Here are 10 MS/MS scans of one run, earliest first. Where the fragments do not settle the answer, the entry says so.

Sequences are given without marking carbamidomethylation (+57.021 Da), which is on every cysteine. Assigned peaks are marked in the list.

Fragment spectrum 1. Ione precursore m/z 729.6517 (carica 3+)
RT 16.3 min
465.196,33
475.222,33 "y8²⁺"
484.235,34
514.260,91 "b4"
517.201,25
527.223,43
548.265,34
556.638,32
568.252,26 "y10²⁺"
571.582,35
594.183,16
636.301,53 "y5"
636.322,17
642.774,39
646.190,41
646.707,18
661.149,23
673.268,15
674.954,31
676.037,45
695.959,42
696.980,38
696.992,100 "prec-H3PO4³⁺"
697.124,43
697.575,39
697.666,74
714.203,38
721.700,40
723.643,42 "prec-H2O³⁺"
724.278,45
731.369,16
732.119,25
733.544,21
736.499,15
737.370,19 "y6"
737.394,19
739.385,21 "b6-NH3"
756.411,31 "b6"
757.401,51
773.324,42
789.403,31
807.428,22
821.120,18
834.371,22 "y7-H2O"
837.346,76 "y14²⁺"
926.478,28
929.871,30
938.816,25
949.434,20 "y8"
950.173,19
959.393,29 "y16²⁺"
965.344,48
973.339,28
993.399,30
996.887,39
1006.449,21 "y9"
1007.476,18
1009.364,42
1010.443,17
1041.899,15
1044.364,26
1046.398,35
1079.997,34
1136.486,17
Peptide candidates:
1. LREDNKT(+79.97)DEGPDTPSYNR, 90%
Calculated monoisotopic mass: 2185.9277 Da
Protein: Centrosomal protein of 170 kDa (CEP170, Q5SW79)
Position in protein: 908-925
Residues whose order the peaks leave open: L1-R2, E3-D4, N5-K6, T7-D8, P11-D12, P14-R18

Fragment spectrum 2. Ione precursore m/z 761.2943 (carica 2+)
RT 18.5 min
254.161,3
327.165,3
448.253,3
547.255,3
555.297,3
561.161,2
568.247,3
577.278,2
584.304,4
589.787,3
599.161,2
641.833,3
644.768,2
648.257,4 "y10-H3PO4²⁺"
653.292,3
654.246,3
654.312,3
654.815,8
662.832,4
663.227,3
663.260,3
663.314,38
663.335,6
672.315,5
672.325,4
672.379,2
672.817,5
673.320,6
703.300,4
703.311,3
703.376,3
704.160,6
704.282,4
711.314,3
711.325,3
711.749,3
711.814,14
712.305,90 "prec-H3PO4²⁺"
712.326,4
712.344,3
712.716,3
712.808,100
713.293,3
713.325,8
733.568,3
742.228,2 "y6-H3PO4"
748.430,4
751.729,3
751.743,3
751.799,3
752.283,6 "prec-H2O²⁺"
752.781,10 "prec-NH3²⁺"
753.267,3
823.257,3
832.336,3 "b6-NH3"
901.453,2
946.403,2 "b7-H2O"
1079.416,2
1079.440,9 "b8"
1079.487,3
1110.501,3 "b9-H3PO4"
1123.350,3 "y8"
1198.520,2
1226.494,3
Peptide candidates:
1. KRNPWS(+79.97)DDES(+79.97)K, 99%
Calculated monoisotopic mass: 1520.5698 Da
Protein: DNA topoisomerase 2-beta (TOP2B, Q02880)
Position in protein: 1331-1341
Residues whose order the peaks leave open: K1-N3, P4-D8, E9-K11

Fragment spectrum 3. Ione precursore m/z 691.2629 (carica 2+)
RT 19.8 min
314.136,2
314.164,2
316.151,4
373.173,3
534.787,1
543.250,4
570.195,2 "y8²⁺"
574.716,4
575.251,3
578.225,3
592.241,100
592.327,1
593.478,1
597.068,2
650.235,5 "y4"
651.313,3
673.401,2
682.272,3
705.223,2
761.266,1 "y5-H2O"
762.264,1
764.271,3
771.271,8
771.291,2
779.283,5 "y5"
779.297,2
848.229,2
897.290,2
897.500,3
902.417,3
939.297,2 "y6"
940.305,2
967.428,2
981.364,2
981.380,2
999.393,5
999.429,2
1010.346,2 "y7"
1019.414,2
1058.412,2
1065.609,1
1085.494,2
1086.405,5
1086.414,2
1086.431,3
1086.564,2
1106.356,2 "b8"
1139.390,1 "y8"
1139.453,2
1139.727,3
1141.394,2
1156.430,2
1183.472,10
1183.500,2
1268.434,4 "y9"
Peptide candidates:
1. IEEACEMY(+79.97)TR, 90%
Calculated monoisotopic mass: 1380.5091 Da
Protein: Beta-soluble NSF attachment protein (NAPB, Q9H115)
Position in protein: 38-47
Residues whose order the peaks leave open: M7-Y8, T9-R10

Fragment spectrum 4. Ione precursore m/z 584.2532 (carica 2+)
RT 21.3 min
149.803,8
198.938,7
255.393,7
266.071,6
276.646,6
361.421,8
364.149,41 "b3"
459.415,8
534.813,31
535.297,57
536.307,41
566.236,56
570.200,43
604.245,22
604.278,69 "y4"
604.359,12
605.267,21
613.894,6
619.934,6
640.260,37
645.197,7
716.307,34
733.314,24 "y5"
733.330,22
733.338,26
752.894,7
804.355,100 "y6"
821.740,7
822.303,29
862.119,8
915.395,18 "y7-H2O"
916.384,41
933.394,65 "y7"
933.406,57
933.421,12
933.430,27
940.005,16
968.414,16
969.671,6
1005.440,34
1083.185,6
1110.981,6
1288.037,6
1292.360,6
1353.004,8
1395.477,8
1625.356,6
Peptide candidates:
1. YAEAETLY(+79.97)K, 99%
Calculated monoisotopic mass: 1166.4897 Da
Protein: Kinesin light chain 4 (KLC4, Q9NSK0)
Position in protein: 395-403
Residues whose order the peaks leave open: Y1-A2, T6-K9

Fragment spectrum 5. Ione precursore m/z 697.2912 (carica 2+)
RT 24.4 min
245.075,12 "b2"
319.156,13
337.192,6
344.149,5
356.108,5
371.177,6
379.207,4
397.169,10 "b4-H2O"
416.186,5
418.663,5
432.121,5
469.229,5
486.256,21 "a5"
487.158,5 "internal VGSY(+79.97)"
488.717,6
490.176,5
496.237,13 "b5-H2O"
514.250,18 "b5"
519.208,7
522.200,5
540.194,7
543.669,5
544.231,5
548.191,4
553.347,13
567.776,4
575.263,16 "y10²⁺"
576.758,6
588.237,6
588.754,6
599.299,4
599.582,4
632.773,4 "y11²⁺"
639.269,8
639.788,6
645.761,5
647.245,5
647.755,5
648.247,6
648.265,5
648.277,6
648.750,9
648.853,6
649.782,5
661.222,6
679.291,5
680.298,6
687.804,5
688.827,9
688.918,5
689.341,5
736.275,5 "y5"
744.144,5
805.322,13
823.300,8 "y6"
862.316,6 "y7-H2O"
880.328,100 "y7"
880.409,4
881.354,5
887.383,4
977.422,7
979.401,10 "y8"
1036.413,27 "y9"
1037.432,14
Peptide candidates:
1. EDIGVGSY(+79.97)SVCK, 98%
Calculated monoisotopic mass: 1392.5632 Da
Residues whose order the peaks leave open: Y8-K12

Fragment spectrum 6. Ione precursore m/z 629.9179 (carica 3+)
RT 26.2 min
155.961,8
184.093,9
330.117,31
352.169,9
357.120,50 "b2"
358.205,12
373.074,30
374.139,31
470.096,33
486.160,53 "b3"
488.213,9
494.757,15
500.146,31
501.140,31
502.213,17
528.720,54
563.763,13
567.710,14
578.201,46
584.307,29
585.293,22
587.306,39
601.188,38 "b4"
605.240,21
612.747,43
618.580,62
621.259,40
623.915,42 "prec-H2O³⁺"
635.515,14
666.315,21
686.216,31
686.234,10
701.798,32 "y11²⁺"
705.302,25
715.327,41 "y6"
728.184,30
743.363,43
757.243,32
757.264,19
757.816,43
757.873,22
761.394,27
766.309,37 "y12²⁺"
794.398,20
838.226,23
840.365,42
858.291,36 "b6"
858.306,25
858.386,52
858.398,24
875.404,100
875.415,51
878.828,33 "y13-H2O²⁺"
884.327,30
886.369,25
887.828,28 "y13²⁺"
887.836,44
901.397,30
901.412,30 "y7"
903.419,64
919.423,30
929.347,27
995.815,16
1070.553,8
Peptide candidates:
1. LY(+79.97)EDQEEWMSHGQR, 99%
Calculated monoisotopic mass: 1886.7295 Da
Protein: Zinc finger protein 518B (ZNF518B, Q9C0D4)
Position in protein: 1044-1057
Residues whose order the peaks leave open: Q5-E6, M9-R14

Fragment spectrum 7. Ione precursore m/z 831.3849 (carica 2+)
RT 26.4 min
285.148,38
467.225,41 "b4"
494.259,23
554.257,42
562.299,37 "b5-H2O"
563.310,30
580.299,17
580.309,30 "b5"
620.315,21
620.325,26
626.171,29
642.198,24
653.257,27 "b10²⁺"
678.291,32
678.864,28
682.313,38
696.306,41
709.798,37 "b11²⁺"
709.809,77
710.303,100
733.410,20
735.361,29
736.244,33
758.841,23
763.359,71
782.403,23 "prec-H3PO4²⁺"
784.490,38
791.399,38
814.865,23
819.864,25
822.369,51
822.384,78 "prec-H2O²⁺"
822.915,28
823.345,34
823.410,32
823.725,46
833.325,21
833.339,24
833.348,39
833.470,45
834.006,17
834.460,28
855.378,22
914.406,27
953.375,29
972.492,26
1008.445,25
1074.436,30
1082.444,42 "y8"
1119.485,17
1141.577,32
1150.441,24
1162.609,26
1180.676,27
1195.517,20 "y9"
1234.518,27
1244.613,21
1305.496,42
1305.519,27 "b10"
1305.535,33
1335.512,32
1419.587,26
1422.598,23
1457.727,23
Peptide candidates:
1. HLDTLTEHY(+79.97)DIPK, 90%
Calculated monoisotopic mass: 1660.7498 Da
Protein: Protein FAM32A (FAM32A, Q9Y421)
Position in protein: 95-107
Residues whose order the peaks leave open: H1-T4, T6-D10, P12-K13

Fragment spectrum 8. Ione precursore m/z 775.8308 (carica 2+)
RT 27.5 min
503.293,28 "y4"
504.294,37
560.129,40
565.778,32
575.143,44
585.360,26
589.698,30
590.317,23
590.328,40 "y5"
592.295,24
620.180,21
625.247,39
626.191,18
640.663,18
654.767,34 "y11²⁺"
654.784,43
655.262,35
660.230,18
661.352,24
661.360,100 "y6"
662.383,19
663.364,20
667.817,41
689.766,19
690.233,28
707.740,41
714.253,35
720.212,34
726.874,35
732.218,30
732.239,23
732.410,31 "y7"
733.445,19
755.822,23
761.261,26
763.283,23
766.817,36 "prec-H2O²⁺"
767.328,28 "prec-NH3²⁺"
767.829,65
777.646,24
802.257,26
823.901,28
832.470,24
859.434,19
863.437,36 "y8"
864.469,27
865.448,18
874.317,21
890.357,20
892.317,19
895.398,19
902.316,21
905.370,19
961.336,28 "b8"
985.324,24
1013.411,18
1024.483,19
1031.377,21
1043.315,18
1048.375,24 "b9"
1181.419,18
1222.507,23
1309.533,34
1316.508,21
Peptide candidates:
1. LES(+79.97)DYMAASSQLR, 50%
2. LESDY(+79.97)MAASSQLR, 45%
The peaks do not settle the modification site.
Protein: Structural maintenance of chromosomes protein 5 (SMC5, Q8IY18)
Position in protein: 784-796

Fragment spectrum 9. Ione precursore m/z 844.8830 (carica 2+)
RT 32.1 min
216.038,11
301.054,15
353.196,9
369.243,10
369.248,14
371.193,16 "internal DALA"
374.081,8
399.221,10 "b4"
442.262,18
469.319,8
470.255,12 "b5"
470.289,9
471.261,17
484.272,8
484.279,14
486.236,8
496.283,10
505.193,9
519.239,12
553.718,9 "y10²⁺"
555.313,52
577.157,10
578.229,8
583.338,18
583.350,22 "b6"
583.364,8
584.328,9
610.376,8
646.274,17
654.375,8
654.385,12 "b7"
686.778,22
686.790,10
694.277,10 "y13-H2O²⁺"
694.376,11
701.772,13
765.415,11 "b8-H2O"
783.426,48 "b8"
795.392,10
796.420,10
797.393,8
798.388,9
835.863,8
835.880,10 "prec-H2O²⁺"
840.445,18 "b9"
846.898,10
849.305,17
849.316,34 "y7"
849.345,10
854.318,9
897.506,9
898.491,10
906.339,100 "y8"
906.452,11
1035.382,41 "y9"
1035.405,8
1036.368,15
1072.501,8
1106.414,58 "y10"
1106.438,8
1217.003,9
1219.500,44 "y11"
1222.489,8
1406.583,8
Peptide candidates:
1. LAVDALAEGGSEAY(+79.97)SR, 90%
Calculated monoisotopic mass: 1687.7454 Da
Protein: Protein FAM83H (FAM83H, Q6ZRV2)
Position in protein: 30-45
Residues whose order the peaks leave open: L1-D4, G10-R16

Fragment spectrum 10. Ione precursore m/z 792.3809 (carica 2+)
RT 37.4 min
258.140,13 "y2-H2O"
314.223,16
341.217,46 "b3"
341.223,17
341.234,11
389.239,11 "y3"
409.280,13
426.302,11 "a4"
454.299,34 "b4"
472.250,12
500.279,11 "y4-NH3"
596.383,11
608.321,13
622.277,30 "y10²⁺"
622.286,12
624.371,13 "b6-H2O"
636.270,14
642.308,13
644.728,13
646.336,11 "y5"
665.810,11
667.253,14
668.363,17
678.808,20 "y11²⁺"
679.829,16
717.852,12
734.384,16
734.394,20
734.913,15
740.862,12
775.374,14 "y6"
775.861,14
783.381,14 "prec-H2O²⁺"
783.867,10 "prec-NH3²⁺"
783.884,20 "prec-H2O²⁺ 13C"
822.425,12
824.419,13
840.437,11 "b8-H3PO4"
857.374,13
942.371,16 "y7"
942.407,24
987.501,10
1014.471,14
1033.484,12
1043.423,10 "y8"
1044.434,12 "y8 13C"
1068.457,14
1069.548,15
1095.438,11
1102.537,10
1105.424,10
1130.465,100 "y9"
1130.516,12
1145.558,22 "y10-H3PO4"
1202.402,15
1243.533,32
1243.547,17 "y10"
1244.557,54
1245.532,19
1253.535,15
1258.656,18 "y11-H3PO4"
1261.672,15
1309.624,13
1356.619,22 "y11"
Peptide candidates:
1. NLLLSTS(+79.97)EEQIEK, 90%
2. NLLLST(+79.97)SEEQIEK, 10%
The peaks do not settle the modification site.
Calculated monoisotopic mass: 1582.7491 Da
Protein: Interferon alpha/beta receptor 1 (IFNAR1, P17181)
Position in protein: 489-501
Residues whose order the peaks leave open: N1-L2, E9-Q10, I11-K13

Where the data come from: Sample species: Homo sapiens. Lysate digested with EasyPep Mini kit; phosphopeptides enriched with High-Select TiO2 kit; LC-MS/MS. Sample details: strain: HEK293T; material: cell lysate; extract: TiO2 phosphopeptide enrichment. Peptides were generated by digestion with trypsin.